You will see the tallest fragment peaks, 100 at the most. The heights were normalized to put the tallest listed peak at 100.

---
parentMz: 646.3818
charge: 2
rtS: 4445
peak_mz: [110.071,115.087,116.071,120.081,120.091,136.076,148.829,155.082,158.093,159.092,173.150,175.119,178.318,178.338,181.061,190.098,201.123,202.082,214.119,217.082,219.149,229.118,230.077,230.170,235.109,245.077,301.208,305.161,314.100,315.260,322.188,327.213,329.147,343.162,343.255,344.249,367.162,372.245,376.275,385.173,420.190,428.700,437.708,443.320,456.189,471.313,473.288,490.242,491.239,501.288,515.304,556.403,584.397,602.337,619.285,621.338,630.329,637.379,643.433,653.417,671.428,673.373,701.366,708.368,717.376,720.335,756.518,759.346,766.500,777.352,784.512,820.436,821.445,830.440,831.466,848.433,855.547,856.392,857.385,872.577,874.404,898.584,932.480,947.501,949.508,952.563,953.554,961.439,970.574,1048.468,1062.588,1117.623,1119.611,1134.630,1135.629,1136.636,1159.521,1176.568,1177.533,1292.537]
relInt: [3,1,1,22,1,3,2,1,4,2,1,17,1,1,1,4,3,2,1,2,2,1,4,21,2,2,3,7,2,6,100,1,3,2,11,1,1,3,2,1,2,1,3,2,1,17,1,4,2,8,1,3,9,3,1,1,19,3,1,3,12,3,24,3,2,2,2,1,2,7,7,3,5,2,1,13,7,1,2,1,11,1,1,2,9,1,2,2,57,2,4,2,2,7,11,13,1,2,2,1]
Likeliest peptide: [+229.1629]-LQLSLADFR
Certainty: firm
Mods: a TMT 6/10/11-plex tag on the N-terminus
Molecular formula: C56[13C]4H99N14[15N]O16
Monoisotopic mass: 1290.7499 Da
Share of listed intensity explained: 61%
Bond coverage: 8 of 8
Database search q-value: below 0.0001
Species: Homo sapiens
Measured neutral mass: 1290.749 Da
Order not shown by the fragments: none
Peak assignments: 120.081 F immonium, 158.093 y(1)-NH3, 175.119 y(1), 201.123 internal LS, 230.170 cleaved tag, 305.161 y(2)-NH3, 315.260 a(1), 322.188 y(2), 343.255 b(1), 420.190 y(3)-NH3, 443.320 a(2), 471.313 b(2), 490.242 y(4)-H2O, 556.403 a(3), 584.397 b(3), 621.338 y(5), 637.379 precursor-H2O++, 643.433 a(4), 653.417 b(4)-H2O, 671.428 b(4), 708.368 y(6), 756.518 a(5), 766.500 b(5)-H2O, 784.512 b(5), 821.445 y(7), 855.547 b(6), 932.480 y(8)-NH3, 949.508 y(8), 952.563 b(7)-H2O, 953.554 b(7)-NH3, 970.574 b(7)

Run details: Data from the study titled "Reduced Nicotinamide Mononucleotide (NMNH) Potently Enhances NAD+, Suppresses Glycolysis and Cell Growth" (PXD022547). The sample was sourced from Homo sapiens. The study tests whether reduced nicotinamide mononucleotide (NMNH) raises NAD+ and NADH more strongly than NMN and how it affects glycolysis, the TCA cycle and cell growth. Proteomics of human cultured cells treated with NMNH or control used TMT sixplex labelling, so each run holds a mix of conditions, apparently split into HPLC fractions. Recorded for this sample: material: cultured cells. Protease: trypsin. Acquisition: HCD on Orbitrap Fusion Lumos.